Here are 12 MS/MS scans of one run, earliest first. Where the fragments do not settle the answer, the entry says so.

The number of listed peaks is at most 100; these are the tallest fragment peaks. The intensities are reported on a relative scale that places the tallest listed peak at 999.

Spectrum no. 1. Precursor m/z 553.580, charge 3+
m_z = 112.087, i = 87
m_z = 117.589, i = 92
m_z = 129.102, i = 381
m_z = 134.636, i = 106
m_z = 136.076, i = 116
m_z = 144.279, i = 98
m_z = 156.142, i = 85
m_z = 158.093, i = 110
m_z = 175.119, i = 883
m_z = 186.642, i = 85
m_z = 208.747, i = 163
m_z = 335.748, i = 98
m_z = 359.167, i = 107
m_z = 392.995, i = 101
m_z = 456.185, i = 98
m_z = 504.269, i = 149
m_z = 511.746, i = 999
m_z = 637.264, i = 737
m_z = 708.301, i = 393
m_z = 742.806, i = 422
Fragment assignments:
  175.119 y1 +R
  511.746 y9^2
  708.301 y12^2 +DYN(deam)
  359.167 b3 +SRD
  637.264 b5 +YN(deam)
  742.806 b13^2
  158.093 y1-17
  112.087 imm(R-17)
  136.076 imm(Y)
Sequence: SRDYN(deam)GRNQGGYDR (prob. 0.80) / anything else (prob. 0.20)

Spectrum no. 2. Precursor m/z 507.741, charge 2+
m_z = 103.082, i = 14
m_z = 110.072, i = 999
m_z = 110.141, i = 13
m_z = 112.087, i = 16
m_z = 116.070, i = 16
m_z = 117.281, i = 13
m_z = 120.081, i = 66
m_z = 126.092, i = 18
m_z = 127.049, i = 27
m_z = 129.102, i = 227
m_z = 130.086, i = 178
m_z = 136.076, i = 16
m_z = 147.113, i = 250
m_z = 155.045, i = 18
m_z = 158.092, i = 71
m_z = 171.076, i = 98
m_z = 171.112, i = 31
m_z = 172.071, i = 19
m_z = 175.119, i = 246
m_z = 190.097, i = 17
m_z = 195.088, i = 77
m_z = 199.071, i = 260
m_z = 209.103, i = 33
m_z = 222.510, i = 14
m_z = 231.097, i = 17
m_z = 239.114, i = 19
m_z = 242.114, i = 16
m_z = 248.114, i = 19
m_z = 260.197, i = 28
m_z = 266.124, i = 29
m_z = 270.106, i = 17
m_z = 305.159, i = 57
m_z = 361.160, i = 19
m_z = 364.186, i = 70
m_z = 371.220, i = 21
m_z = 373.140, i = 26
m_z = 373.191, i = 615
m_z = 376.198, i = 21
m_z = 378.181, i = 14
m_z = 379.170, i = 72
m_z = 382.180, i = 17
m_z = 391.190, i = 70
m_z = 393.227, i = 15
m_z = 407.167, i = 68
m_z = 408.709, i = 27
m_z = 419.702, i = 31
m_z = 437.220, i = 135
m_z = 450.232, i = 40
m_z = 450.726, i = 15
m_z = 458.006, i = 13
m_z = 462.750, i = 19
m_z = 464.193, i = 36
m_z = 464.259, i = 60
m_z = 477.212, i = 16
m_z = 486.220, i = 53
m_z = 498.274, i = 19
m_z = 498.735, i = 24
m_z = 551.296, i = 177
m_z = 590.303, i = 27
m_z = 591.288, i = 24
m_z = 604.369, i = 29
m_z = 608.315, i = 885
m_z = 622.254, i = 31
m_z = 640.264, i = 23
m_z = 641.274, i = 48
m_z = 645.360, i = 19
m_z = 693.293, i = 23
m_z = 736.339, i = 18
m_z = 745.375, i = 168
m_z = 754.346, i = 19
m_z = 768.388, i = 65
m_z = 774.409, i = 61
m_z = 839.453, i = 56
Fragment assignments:
  175.119 y1 +R
  393.227 y3 +AF
  464.259 y4 +A
  551.296 y5 +S
  608.315 y6 +G
  745.375 y7 +H
  373.191 y7^2
  408.709 y8^2 +A
  437.220 y9^2 +G
  199.071 b2 +(+26)-DG
  270.106 b3 +A
  407.167 b4 +H
  464.193 b5 +G
  622.254 b7 +SA
  693.293 b8 +A
  158.092 y1-17
  305.159 y2-17
  376.198 y3-17
  590.303 y6-18
  591.288 y6-17
  364.186 y7-18^2
  171.076 a2
  242.114 a3
  379.170 a4
  498.735 p-18^2
  195.088 HG internal
  209.103 AH internal
  266.124 GAH internal
  110.072 imm(H)
  112.087 imm(R-17)
  120.081 imm(F)
Sequence: (+26)-DGAHGSAAFR (prob. 0.85) / anything else (prob. 0.15)
Mods: an acetaldehyde adduct on the N-terminus

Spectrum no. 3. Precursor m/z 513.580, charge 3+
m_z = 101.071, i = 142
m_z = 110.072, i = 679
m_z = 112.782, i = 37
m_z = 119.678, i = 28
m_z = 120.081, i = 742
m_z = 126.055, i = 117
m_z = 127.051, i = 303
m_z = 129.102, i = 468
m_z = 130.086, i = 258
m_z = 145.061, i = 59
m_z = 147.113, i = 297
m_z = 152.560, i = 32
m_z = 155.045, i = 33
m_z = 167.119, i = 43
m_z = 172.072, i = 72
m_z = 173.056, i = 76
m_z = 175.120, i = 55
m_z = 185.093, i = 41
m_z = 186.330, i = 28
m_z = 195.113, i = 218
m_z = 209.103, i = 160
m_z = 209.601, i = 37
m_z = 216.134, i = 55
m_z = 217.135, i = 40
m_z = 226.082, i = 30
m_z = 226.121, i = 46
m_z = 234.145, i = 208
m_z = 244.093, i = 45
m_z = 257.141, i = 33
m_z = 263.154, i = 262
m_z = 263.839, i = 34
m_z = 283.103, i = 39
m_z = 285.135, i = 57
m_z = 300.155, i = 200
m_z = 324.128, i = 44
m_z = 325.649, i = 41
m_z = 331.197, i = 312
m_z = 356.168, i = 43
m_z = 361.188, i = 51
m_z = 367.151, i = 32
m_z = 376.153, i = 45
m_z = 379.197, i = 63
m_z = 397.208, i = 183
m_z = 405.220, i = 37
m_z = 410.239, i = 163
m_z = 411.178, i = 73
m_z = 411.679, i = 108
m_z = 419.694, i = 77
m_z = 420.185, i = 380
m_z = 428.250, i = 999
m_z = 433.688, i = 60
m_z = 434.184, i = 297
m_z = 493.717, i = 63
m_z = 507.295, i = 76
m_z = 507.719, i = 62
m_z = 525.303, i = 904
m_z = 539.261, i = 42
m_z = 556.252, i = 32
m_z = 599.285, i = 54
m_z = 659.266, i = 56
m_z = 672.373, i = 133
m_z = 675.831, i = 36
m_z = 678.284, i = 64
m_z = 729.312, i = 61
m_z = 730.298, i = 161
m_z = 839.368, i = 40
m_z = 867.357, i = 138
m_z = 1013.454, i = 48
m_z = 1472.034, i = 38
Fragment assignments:
  147.113 y1 +K
  234.145 y2 +S
  331.197 y3 +P
  428.250 y4 +P
  525.303 y5 +P
  263.154 y5^2
  672.373 y6 +F
  405.220 y7^2 +H
  173.056 b2 +GN(deam)
  659.266 b6
  730.298 b7 +A
  867.357 b8 +H
  434.184 b8^2
  507.719 b9^2 +F
  556.252 b10^2 +P
  129.102 y1-18
  130.086 y1-17
  216.134 y2-18
  410.239 y4-18
  507.295 y5-18
  155.045 b2-18
  283.103 b3-18
  145.061 a2
  839.368 a8
  167.119 PP-28 internal
  185.093 PS internal
  195.113 PP internal
  209.103 AH internal
  244.093 N(deam)Q internal
  257.141 HF-28 internal
  285.135 HF internal
  324.128 DAH internal
  379.197 PPPS internal
  101.071 imm(Q)
  110.072 imm(H)
  120.081 imm(F)
Sequence: GN(deam)QDKDAHFPPPSK (prob. 0.65) / GNQ(deam)DKDAHFPPPSK (prob. 0.20)
These differ only in where the modification sits.

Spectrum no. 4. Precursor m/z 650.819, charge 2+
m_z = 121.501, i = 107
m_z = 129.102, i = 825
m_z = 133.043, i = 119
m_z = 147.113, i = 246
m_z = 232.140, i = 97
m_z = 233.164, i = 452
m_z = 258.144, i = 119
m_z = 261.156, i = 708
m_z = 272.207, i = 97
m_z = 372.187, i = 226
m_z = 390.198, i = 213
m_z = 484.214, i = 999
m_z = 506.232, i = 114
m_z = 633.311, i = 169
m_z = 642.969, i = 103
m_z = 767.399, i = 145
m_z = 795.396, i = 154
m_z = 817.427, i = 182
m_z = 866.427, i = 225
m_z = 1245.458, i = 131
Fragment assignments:
  147.113 y1 +K
  506.232 y4 +AC(cam)Q
  817.427 y7 +PTI
  484.214 b4
  795.396 b7 +PTI
  866.427 b8 +A
  129.102 y1-18
  258.144 y2-17
  767.399 a7
  133.043 imm(C(cam))
Sequence: (+26)-RGEDPTIAC(cam)QK (prob. 0.35) / anything else (prob. 0.65)

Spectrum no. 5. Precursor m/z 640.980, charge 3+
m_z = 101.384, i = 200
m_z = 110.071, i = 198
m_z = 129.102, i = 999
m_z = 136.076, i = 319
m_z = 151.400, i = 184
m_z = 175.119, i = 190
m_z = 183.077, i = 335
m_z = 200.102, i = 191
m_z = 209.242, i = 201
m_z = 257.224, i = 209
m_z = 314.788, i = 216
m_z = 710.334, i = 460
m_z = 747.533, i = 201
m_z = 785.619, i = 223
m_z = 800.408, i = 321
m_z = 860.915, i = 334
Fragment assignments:
  175.119 y1 +R
  800.408 y7
  710.334 y12^2
  860.915 y15^2 +TTV
  200.102 b2 +AQ
  183.077 b2-17
Sequence: AQTTVTC(cam)TEKGWSPTPR via the M+1 peak (prob. 0.90)
Mods: carbamidomethylation on C7; Molecular formula: C81H130N24O28S

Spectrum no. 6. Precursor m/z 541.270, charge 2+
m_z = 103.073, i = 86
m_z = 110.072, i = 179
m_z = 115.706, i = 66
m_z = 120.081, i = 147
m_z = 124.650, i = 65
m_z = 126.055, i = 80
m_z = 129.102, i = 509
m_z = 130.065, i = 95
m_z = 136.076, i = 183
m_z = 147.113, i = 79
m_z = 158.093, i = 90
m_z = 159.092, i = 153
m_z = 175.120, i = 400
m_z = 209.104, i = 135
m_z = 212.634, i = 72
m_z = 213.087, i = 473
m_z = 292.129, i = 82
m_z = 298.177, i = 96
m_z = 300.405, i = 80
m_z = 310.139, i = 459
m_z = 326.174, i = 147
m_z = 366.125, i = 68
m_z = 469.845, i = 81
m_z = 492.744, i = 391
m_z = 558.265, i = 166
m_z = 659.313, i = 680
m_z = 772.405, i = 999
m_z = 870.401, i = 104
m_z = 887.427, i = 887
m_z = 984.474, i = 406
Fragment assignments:
  175.120 y1 +R
  558.265 y4 +GYY
  659.313 y5 +T
  772.405 y6 +L
  887.427 y7 +N(deam)
  984.474 y8 +P
  492.744 y8^2
  310.139 b3 +PPN(deam)
  158.093 y1-17
  870.401 y7-17
  292.129 b3-18
  213.087 PN(deam) internal
  326.174 PN(deam)L internal
  136.076 imm(Y)
Sequence: PPN(deam)LTGYYR (prob. 0.99)
Mods: deamidation on N3; Molecular formula: C50H72N12O15

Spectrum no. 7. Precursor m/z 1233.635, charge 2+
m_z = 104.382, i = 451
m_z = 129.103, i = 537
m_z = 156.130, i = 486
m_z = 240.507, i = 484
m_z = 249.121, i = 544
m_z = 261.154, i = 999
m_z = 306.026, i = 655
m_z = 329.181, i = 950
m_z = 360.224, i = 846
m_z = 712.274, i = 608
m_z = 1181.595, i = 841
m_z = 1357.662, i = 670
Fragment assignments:
  261.154 y2 +NK
  360.224 y3 +V
  1181.595 y12
  329.181 b4
  129.103 y1-18
Sequence: TVGAVALDC(cam)KGNVAYATSTGGIVNK (prob. 0.60) / anything else (prob. 0.40)

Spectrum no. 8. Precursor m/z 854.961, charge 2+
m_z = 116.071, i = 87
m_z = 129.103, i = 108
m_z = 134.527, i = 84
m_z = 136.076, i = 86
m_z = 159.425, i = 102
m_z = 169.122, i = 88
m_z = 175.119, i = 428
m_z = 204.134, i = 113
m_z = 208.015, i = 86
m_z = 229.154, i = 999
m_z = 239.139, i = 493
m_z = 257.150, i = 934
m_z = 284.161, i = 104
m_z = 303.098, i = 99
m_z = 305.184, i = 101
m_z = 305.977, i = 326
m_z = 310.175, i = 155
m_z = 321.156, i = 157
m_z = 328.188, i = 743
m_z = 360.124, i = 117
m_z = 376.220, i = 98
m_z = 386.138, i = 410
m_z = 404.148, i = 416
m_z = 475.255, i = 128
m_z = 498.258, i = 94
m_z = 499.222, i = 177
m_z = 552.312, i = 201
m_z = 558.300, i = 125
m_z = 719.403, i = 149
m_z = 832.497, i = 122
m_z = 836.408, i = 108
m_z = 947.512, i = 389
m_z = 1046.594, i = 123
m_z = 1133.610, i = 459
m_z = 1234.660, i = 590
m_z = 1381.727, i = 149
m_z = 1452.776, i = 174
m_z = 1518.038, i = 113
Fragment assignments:
  204.134 y2 +GK
  305.184 y3 +T
  376.220 y4 +A
  719.403 y7 +TNK
  832.497 y8 +L
  947.512 y9 +D
  1046.594 y10 +V
  1133.610 y11 +S
  1234.660 y12 +T
  1381.727 y13 +F
  1452.776 y14 +A
  257.150 b2 +(ac)-TL
  328.188 b3 +A
  475.255 b4 +F
  129.103 y1-18
  239.139 b2-18
  310.175 b3-18
  558.300 b5-18
  116.071 a1
  229.154 a2
Sequence: (ac)-TLAFTSVDLTNKATGK (prob. 0.90)
Mods: acetylation on the N-terminus; Molecular formula: C75H125N19O26

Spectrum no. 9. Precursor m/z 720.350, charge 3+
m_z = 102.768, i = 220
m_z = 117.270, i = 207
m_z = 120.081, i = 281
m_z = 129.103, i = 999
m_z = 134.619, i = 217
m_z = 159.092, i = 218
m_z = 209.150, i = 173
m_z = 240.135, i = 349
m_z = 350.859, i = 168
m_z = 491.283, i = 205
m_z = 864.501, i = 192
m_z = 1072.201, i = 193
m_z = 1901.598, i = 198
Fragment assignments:
  129.103 b2^2 +KK
Sequence: KKYVEEHGAGSSGVAGAPEER via the M+1 peak (prob. 0.45) / anything else (prob. 0.55)

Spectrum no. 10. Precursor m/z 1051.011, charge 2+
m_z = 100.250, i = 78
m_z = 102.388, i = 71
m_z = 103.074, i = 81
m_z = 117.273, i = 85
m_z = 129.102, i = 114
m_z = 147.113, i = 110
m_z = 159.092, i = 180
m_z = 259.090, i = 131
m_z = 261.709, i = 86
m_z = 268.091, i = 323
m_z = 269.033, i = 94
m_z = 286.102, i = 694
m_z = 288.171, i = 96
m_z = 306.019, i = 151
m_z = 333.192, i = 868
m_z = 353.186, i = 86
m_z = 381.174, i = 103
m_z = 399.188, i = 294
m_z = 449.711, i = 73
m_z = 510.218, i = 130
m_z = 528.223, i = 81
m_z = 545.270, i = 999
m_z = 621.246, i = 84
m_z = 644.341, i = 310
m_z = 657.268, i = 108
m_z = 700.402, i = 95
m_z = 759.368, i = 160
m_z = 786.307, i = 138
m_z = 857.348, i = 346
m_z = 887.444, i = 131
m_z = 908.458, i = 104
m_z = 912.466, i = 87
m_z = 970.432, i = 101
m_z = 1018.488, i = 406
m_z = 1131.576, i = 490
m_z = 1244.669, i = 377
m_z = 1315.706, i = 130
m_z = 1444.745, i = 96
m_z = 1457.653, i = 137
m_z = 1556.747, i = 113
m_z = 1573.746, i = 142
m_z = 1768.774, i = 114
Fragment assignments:
  147.113 y1 +K
  333.192 y2 +W
  545.270 y4 +PD
  644.341 y5 +V
  759.368 y6 +D
  1018.488 y8 +MK
  1131.576 y9 +I
  1244.669 y10 +I
  1315.706 y11 +A
  1444.745 y12 +E
  908.458 y15^2 +LEE
  286.102 b2 +(ac)-EN
  399.188 b3 +L
  528.223 b4 +E
  657.268 b5 +E
  786.307 b6 +E
  857.348 b7 +A
  970.432 b8 +I
  1556.747 b13
  129.102 y1-18
  268.091 b2-18
  381.174 b3-18
  510.218 b4-18
  259.090 EE internal
  159.092 imm(W)
Sequence: (ac)-ENLEEEAIIMKDVPDWK (prob. 0.85) / anything else (prob. 0.15)
Mods: acetylation on the N-terminus; Molecular formula: C93H145N21O32S

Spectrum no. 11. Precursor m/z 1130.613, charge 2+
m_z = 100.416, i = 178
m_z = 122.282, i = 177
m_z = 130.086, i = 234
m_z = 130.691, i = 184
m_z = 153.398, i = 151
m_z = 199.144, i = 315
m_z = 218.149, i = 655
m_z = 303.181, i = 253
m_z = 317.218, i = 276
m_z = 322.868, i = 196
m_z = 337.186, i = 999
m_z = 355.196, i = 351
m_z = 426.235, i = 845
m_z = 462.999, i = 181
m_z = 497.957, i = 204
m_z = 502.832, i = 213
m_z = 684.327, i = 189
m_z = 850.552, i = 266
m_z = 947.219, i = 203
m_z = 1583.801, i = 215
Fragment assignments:
  218.149 y2 +AK
  317.218 y3 +V
  850.552 y8
  355.196 b3 +(+26)-ISQ
  426.235 b4 +A
  684.327 b6 +EE
  130.086 y1-17
  337.186 b3-18
  199.144 a2
Sequence: (+26)-ISQAEEEDQQLLGHLLLVAK (prob. 0.40) / anything else (prob. 0.60)

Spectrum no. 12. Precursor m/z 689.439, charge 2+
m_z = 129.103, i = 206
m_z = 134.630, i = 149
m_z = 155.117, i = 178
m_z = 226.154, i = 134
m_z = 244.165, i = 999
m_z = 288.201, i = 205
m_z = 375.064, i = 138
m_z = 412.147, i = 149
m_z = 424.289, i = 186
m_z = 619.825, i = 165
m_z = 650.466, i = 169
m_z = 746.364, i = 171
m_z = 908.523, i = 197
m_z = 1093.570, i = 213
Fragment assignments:
  244.165 y2 +PK
  155.117 b1 +(+26)-K
  424.289 b4 +GIV
  650.466 b6 +LL
  129.103 y1-18
  226.154 y2-18
Sequence: (+26)-KGIVLLEELLPK (prob. 0.35) / anything else (prob. 0.65)

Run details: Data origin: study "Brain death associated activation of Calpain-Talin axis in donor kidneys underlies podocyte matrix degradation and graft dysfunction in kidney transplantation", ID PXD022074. Organism of origin: Homo sapiens. Sample conditions: run type: fraction series; material: kidney cortex biopsy, pooled; fraction: gel slice 22. The digesting enzyme was trypsin. The experiment used Q Exactive HF as its mass spectrometer.